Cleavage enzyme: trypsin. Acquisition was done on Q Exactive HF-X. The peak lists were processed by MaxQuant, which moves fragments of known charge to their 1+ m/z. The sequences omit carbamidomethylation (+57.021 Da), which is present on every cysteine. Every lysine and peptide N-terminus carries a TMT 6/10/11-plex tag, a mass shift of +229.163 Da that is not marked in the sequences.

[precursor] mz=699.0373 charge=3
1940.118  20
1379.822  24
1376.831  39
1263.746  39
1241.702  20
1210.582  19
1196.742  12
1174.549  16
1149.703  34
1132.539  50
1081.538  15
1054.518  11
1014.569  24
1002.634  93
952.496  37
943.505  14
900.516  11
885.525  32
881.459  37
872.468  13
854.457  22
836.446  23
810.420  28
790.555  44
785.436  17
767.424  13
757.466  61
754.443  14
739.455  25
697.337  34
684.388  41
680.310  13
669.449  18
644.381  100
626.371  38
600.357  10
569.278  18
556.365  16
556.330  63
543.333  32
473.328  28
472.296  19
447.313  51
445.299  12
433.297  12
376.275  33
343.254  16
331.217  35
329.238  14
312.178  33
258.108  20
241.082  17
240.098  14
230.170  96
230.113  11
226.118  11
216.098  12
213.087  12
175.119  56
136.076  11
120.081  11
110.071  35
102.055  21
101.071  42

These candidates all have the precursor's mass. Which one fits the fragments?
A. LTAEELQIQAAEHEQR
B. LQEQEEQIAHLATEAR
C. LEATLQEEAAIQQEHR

Choose C, LEATLQEEAAIQQEHR. Matched ions (b and y): 6 for A, 4 for B and 16 for C.

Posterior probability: 0.99
Peaks accounted for: b4 (644.38), whole tag (230.17), b5 (757.47), y1 (175.12), immonium Q (101.07), b4-H2O (626.37), y7 (881.46), y8 (952.50), immonium H (110.07), y5 (697.34), y2 (312.18), b6 (885.53), b3 (543.33), y6 (810.42), b5-H2O (739.46), b7 (1014.57), immonium E (102.06), y10 (1210.58), b2 (472.30), y4 (569.28), b1 (343.25), y9 (1081.54), y5-NH3 (680.31)